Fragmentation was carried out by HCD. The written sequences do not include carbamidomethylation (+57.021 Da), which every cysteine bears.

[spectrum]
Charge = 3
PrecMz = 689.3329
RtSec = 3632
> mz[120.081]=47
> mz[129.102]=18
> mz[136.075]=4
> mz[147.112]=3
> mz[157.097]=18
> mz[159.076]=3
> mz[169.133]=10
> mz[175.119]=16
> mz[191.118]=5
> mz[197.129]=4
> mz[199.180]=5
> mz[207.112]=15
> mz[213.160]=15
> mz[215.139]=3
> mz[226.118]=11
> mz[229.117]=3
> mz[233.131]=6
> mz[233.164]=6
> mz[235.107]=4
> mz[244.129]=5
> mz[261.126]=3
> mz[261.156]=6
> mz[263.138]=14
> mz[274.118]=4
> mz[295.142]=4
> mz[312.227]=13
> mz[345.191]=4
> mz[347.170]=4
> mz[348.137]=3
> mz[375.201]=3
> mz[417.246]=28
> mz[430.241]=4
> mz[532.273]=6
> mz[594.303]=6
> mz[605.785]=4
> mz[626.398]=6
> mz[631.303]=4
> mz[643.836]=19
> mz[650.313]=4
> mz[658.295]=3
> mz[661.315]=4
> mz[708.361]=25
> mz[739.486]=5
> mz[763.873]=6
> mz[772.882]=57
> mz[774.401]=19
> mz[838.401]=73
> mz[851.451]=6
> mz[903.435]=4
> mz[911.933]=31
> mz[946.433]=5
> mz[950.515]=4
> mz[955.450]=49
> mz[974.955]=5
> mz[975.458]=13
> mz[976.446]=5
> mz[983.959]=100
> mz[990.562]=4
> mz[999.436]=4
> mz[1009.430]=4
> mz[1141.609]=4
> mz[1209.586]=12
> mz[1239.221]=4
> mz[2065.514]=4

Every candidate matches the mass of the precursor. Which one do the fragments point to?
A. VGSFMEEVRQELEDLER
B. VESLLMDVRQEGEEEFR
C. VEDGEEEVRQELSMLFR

Candidate A, VGSFMEEVRQELEDLER. b and y ions matched in the spectrum: 17 for A, 5 for B and 4 for C.

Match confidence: 0.99
Explained peaks:
175.119,y1
417.246,y3
532.273,y4
661.315,y5
774.401,y6
903.435,y7
594.303,y9++
643.836,y10++
708.361,y11++
772.882,y12++
838.401,y13++
911.933,y14++
955.450,y15++
983.959,y16++
157.097,b2
244.129,b3
946.433,b16++
763.873,y12-H2O++
974.955,y16-H2O++
975.458,y16-NH3++
226.118,b3-H2O
129.102,a2
207.112,internal SF-CO
229.117,internal EV
235.107,internal SF
120.081,F immonium